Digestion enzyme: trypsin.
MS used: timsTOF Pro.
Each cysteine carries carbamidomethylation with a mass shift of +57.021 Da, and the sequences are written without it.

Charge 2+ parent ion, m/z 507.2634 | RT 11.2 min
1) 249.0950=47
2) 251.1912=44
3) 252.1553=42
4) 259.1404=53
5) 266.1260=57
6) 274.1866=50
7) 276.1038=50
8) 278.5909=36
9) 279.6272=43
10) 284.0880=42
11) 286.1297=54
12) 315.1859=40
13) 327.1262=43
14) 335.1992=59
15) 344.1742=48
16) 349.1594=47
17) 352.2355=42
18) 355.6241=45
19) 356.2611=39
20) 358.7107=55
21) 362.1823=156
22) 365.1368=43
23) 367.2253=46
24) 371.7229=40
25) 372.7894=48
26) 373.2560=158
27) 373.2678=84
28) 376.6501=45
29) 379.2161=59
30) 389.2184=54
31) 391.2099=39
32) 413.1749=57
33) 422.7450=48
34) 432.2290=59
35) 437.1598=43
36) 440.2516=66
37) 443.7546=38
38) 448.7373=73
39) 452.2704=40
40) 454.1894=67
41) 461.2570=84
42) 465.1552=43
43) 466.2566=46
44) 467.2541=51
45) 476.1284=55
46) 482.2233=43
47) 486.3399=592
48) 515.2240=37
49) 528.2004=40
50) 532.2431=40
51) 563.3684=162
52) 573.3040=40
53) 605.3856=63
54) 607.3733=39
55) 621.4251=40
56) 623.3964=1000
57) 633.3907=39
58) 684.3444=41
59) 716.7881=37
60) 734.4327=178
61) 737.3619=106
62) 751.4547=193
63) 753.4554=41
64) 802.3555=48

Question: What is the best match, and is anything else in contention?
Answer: DM[Oxidation]QHLVVR
Reliability: 99%
Competing matches: nothing close

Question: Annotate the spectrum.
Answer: y2 (274.1866); y3 (373.2560); y4 (486.3399); y5 (623.3964); y6 (751.4547); y6-NH3 (734.4327); b3-CH4SO (327.1262); int. QH (266.1260)

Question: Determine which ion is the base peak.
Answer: Peak m/z 623.3964 -> y5: the last 5 residues (HLVVR), charge 1+.